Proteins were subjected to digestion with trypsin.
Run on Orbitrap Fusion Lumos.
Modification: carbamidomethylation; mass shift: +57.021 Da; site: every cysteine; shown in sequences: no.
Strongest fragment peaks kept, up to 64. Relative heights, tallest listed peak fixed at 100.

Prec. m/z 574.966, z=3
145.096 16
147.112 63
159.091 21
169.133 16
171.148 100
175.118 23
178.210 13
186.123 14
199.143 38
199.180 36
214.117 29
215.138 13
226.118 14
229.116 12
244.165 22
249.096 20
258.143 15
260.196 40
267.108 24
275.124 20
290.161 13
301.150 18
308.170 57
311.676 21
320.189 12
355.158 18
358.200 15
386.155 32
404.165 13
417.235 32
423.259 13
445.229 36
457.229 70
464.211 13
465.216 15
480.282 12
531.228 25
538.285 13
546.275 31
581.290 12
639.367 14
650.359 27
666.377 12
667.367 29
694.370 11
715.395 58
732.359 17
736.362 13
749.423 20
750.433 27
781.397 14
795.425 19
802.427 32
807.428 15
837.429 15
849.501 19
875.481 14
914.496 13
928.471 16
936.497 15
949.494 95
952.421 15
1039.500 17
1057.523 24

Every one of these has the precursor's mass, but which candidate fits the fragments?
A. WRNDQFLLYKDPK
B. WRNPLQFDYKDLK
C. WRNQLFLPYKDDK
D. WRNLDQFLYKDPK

WRNPLQFDYKDLK (B). How many b and y ions match? 5 for A, 11 for B, 3 for C and 5 for D.

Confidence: 0.98
What each peak is:
147.112,y1
159.091,imm(W)
229.116,b3^2
260.196,y2
358.200,y3-NH3
457.229,b3
639.367,a5
666.377,y5
667.367,b5
732.359,b11^2
781.397,y6
795.425,b6
928.471,y7
1039.500,b8-H2O
1057.523,b8